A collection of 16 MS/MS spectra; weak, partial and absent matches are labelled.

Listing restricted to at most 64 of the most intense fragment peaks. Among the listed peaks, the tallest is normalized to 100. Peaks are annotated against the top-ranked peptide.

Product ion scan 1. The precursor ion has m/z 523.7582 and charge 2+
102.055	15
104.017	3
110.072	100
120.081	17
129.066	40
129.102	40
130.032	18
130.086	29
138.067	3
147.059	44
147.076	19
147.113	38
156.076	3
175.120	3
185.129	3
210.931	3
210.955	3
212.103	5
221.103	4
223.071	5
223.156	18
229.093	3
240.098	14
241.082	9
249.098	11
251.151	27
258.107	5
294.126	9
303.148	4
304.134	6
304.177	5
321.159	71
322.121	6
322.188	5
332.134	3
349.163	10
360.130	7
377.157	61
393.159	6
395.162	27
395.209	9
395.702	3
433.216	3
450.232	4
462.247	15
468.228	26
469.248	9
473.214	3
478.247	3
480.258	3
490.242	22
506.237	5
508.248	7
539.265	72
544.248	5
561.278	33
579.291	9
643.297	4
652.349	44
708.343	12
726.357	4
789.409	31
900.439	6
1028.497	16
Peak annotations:
110.072,immonium H
539.265,y4
321.159,y2
377.157,b3-H2O
652.349,y5
129.102,y1-H2O
147.113,y1
561.278,b5-H2O
789.409,y6
130.086,y1-NH3
251.151,internal-HL
468.228,y3
490.242,b4-H2O
223.156,internal-HL-CO
120.081,immonium F
102.055,a1
240.098,b2-H2O
708.343,b6-H2O
241.082,b2-NH3
579.291,b5
395.209,y6^2
294.126,internal-FC[+71.0371]-CO
508.248,b4
304.134,y2-NH3
900.439,y7-NH3
322.121,internal-FC[+71.0371]
393.159,internal-AFC[+71.0371]
322.188,internal-HLA
258.107,b2
303.148,y2-H2O
726.357,b6
185.129,internal-LA
480.258,a4
Peptide call: EQHLAFC[+71.0371]K (90%)

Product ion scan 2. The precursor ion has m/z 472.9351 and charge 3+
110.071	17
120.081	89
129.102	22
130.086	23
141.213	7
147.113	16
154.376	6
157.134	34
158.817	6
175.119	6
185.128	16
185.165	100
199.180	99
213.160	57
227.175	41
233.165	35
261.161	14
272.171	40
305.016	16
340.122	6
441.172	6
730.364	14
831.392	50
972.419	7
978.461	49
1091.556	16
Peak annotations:
185.165,internal-LV-CO
199.180,a2
120.081,immonium F
213.160,internal-LV
831.392,y7
978.461,y8
227.175,b2
233.165,internal-LF-CO
130.086,y1-NH3
129.102,y1-H2O
110.071,immonium H
1091.556,y9
147.113,y1
730.364,y6
261.161,internal-LF
340.122,internal-SHD
441.172,internal-TSHD
Peptide call: ILVLFTSHDMLK (99%)

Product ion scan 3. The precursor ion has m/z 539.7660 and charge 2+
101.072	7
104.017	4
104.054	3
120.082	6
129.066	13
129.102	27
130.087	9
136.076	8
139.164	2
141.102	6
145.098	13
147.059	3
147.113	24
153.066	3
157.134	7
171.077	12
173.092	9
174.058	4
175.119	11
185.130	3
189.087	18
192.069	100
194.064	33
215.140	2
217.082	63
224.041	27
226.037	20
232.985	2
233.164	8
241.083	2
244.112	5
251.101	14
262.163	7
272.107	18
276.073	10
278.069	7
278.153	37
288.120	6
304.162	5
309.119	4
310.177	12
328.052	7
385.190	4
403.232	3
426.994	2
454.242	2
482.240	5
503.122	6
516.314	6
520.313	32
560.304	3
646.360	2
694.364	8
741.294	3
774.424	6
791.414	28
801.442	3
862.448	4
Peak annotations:
217.082,b2
520.313,y4
791.414,y6
129.102,y1-H2O
147.113,y1
189.087,a2
310.177,y2
130.087,y1-NH3
136.076,immonium Y
694.364,y5
288.120,b3
385.190,internal-C[+71.0371]PI
862.448,y7
Peptide call: TDAPC[+71.0371]PIYK (90%)

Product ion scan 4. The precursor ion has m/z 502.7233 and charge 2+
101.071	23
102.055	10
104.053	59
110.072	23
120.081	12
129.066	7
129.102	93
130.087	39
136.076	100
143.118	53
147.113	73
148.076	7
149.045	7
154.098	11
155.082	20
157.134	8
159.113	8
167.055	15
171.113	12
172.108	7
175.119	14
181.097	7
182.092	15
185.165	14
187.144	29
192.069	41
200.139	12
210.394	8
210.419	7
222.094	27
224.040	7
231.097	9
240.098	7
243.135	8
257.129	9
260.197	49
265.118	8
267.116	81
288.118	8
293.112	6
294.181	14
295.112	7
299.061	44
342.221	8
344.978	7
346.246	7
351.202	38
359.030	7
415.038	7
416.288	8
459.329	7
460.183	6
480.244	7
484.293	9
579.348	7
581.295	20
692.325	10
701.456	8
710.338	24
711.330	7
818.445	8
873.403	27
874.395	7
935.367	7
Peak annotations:
136.076,immonium Y
129.102,y1-H2O
267.116,a2
147.113,y1
104.053,immonium M
130.087,y1-NH3
351.202,y3
873.403,y7
710.338,y6
581.295,y5
294.181,y2
120.081,immonium F
692.325,y6-H2O
102.055,immonium E
231.097,internal-ET
265.118,internal-YE-CO
288.118,internal-TEG
480.244,y4
295.112,b2
293.112,internal-YE
Peptide call: MYETEGFK (99%)

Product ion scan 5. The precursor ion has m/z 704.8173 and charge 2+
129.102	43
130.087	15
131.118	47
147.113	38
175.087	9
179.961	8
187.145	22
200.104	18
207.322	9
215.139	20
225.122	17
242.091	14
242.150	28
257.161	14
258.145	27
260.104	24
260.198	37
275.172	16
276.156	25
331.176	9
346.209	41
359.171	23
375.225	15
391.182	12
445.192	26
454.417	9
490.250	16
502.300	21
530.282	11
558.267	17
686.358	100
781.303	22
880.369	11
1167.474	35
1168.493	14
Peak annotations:
129.102,y1-H2O
147.113,y1
1167.474,y10
242.150,b2
258.145,y2-H2O
276.156,y2
781.303,y6
225.122,b2-NH3
130.087,y1-NH3
391.182,y3
880.369,y7
Peptide call: LQGTEVSC[+71.0371]EDEK (90%)

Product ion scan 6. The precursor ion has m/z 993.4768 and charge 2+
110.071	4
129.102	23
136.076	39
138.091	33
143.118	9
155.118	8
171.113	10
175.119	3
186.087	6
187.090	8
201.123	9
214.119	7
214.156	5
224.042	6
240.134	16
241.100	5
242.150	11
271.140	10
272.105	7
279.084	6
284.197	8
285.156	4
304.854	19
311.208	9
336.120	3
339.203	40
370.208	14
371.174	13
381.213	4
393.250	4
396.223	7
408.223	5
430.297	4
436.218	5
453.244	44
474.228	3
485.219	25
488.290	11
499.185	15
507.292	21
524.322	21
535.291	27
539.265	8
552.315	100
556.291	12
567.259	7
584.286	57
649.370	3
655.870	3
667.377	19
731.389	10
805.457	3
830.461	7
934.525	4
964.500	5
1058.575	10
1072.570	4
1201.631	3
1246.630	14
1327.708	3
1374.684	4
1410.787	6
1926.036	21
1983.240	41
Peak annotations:
136.076,immonium Y
129.102,y1-H2O
499.185,b4
1246.630,y11
731.389,y7
830.461,y8
430.297,y4
1374.684,y12
1072.570,y10
Peptide call: YGYDIQC[+71.0371]EIVGEDGIIK (90%)

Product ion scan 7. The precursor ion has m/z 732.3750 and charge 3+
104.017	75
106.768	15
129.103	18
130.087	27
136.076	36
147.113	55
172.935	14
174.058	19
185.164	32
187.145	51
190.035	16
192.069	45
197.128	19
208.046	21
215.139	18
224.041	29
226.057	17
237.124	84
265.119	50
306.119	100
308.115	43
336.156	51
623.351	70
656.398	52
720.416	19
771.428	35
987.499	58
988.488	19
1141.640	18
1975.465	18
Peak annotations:
237.124,a2
987.499,y9
147.113,y1
656.398,y6
336.156,b3
265.119,b2
136.076,immonium Y
771.428,y7
130.087,y1-NH3
129.103,y1-H2O
Peptide call: TYALQSGSSVTLTDDPIEAVK (90%)

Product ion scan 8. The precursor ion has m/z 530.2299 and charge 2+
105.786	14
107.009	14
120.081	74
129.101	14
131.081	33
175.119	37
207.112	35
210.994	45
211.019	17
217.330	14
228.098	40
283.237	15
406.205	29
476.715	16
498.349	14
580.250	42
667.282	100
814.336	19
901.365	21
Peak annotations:
667.282,y6
120.081,immonium F
580.250,y5
228.098,b3-H2O
175.119,y1
131.081,a2
406.205,y4
Peptide call: ASSFSC[+71.0371]GSSR (90%)

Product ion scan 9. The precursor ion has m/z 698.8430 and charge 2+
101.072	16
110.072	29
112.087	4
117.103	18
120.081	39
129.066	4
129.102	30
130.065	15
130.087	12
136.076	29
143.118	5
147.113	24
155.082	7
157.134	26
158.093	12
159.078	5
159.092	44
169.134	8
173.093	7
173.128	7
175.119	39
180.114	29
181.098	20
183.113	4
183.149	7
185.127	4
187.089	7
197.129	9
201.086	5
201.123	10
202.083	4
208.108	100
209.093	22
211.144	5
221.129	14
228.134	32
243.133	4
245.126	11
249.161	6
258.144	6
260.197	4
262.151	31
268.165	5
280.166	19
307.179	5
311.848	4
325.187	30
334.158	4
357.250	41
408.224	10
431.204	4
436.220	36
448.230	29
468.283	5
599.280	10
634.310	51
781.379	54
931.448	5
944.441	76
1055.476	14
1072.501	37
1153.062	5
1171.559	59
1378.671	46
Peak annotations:
208.108,b2-H2O
944.441,y6
1171.559,y8
781.379,y5
634.310,y4
159.092,immonium W
175.119,y1
120.081,immonium F
1072.501,y7
436.220,b4-NH3
228.134,internal-VQ
262.151,y2
325.187,b3
136.076,immonium Y
448.230,y3
209.093,b2-NH3
101.072,a1
1055.476,y7-NH3
158.093,y1-NH3
245.126,y2-NH3
599.280,b5-NH3
197.129,internal-PV
169.134,internal-PV-CO
931.448,b7-H2O
307.179,b3-H2O
334.158,internal-FW
112.087,immonium R-NH3
431.204,y3-NH3
Peptide call: QPVQYFWWSR (99%)

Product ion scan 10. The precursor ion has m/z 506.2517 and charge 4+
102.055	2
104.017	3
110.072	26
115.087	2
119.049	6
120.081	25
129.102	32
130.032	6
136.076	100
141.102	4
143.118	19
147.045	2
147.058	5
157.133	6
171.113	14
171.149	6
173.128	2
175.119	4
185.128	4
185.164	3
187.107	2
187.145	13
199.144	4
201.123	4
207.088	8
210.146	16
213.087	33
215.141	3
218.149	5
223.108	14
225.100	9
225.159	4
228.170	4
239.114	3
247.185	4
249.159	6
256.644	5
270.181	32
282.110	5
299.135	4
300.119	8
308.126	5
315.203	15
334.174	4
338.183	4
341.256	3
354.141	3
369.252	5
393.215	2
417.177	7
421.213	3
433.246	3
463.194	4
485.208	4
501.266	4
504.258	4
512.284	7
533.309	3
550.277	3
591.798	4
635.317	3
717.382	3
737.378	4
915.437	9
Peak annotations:
129.102,y1-H2O
120.081,immonium F
315.203,y3
915.437,b8
218.149,y2
591.798,b11-H2O^2
501.266,y5
201.123,y2-NH3
550.277,b10^2
Peptide call: FADRRPGDIATC[+71.0371]FADPAK (90%)

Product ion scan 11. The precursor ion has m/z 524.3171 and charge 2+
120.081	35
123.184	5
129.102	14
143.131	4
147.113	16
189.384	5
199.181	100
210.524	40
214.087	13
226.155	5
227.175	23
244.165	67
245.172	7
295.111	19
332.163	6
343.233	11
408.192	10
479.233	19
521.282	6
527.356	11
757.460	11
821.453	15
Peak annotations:
199.181,a2
244.165,y2
120.081,immonium F
227.175,b2
479.233,internal-FM[Oxidation]IA
295.111,internal-FM[Oxidation]
147.113,y1
821.453,y7
129.102,y1-H2O
343.233,y3
527.356,y5
757.460,y7-CH4SO
408.192,internal-IFM[Oxidation]
332.163,internal-M[Oxidation]IA
521.282,b4
226.155,y2-H2O
Peptide call: LIFM[Oxidation]IAVPK (99%)

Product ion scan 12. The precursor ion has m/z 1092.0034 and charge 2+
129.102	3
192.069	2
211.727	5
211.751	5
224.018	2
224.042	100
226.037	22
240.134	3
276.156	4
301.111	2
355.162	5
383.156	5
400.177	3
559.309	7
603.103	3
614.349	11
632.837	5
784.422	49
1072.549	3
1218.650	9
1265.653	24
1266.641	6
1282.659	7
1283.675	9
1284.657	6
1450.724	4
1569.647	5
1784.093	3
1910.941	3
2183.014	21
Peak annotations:
614.349,y6
1218.650,y11
1569.647,b13
276.156,y2
1450.724,y13
129.102,y1-H2O
Peptide call: METNEQTMPTKYDPAAVEK (60%)

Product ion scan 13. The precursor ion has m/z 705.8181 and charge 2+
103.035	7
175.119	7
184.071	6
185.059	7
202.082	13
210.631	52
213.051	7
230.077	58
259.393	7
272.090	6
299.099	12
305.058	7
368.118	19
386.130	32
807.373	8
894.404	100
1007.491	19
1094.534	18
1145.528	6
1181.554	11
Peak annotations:
894.404,y8
230.077,b2
386.130,b4-H2O
1007.491,y9
1094.534,y10
202.082,a2
299.099,b3-H2O
1181.554,y11
807.373,y7
213.051,b2-NH3
175.119,y1
Peptide call: NDSSISTGTNQMR (99%)

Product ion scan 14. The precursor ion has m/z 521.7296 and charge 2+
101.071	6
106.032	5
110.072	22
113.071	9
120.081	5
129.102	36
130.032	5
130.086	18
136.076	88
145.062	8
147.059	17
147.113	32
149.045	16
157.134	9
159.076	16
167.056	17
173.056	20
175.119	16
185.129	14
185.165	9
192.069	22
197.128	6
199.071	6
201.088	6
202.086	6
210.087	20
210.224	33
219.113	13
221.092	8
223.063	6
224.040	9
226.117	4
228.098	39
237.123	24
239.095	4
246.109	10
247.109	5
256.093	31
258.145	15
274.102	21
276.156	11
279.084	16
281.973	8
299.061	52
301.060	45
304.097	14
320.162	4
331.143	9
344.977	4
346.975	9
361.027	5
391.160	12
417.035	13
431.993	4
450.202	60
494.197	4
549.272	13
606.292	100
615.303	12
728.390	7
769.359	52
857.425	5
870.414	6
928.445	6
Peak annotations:
606.292,y5
136.076,immonium Y
450.202,y3
769.359,y6
129.102,y1-H2O
147.113,y1
256.093,b3-H2O
274.102,b3
173.056,b2
130.086,y1-NH3
159.076,internal-GT
258.145,y2-H2O
304.097,internal-C[+71.0371]E
549.272,y4
276.156,y2
246.109,a3
331.143,internal-GVC[+71.0371]
145.062,a2
221.092,internal-YG
320.162,internal-YGV
Peptide call: DGTYGVC[+71.0371]EK (90%)

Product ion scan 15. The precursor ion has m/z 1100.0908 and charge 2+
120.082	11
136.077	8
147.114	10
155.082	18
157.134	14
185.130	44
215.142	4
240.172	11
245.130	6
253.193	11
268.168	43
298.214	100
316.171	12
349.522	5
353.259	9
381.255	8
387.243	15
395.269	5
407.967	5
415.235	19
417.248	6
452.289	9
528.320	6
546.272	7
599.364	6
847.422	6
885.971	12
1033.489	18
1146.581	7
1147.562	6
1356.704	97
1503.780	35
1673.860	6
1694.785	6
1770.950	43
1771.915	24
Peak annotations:
298.214,b3
1356.704,y13
185.130,b2
268.168,internal-PGI
1770.950,y17
1503.780,y14
415.235,internal-PGIF
155.082,internal-PG
1033.489,y10
157.134,a2
885.971,y17^2
316.171,internal-AIM
120.082,immonium F
147.114,y1
1146.581,y11
847.422,y8
245.130,internal-FP
417.248,y4
395.269,internal-PIIA
Peptide call: IAIMPGIFPIIADTEEAAQAK (99%)

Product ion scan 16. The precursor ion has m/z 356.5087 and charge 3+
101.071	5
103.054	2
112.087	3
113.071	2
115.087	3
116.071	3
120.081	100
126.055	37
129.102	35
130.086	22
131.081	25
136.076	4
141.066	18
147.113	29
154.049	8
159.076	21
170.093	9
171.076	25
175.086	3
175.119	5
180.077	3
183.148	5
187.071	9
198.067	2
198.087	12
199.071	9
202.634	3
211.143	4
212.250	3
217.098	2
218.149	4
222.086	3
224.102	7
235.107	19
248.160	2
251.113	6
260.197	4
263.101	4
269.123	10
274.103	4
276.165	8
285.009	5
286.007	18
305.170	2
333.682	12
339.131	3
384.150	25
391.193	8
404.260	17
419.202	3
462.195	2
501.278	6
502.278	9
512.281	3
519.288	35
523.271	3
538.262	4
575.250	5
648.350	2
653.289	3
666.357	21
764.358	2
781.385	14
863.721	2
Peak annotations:
120.081,immonium F
519.288,y4
129.102,y1-H2O
147.113,y1
384.150,b4-H2O
131.081,internal-SA-CO
130.086,y1-NH3
666.357,y5
159.076,internal-SA
235.107,internal-DF-CO
141.066,internal-SA-H2O
404.260,y3
781.385,y6
198.087,b2-H2O
333.682,y5^2
269.123,b3-H2O
199.071,b2-NH3
187.071,internal-AD
391.193,y6^2
501.278,y4-H2O
101.071,a1
263.101,internal-DF
274.103,internal-SAD
202.634,y3^2
116.071,y2-NH3^2
112.087,immonium R-NH3
419.202,internal-FDR
248.160,y2
648.350,y5-H2O
764.358,y6-NH3
Peptide call: QSADFDRTK (99%)

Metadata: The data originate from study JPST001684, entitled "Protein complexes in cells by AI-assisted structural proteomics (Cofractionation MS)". In terms of species, the sample is from Bacillus subtilis subsp. subtilis str. 168. The study maps protein–protein interactions in Bacillus subtilis by combining in-cell crosslinking MS, co-fractionation MS and AlphaFold-Multimer structure prediction. In this co-fractionation dataset, lysates of cells crosslinked in vivo with DSSO and of untreated cells (three replicates each) were separated by size exclusion chromatography and fractions analysed by label-free LC-MS/MS to compare co-elution profiles. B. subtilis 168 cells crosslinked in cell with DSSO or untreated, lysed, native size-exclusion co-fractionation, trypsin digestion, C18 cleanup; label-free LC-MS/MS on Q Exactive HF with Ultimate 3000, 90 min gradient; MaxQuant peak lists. The proteins had been digested by trypsin.